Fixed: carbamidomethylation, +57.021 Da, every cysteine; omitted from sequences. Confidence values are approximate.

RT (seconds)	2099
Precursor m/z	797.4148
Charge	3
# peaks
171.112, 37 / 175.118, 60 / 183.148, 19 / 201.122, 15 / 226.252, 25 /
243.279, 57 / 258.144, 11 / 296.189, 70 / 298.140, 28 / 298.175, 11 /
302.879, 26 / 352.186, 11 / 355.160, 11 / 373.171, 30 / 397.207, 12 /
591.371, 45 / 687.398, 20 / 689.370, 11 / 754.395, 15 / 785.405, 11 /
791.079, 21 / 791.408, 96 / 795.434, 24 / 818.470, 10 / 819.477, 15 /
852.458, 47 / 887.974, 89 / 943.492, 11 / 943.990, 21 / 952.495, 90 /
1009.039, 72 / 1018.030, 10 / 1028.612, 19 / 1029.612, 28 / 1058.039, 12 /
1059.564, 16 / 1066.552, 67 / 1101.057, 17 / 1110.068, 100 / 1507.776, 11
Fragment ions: 175.118: y1; 591.371: y4; 296.189: y4++; 819.477: y6; 687.398: y11++; 795.434: y13++; 852.458: y14++; 887.974: y15++; 952.495: y16++; 1009.039: y17++; 1066.552: y18++; 1110.068: y19++; 689.370: y5-NH3; 1059.564: y8-NH3; 943.492: y16-H2O++; 943.990: y16-NH3++; 1058.039: y18-NH3++; 1101.057: y19-H2O++; 791.408: parent-H2O+++
Likeliest peptide: (+43.01)-KSDLEANSEALIQEIDFLRR
Certainty: fairly confident
Close rivals: none
Mods: carbamylation on the N-terminus
Elemental formula: C102H168N30O36
Precursor mass error: -0.5 ppm
Cleavages seen: 11 of 19
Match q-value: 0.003
Residues the ladder does not order: S8-E9, A10-E14, I15-D16, F17-R19

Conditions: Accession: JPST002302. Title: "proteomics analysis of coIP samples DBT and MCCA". The sample was obtained from Mus musculus. Sample conditions: treatment: anti-MCCA antibody pull-down. Proteins were subjected to digestion with trypsin. MS instrument: Q Exactive | fragmentation: HCD.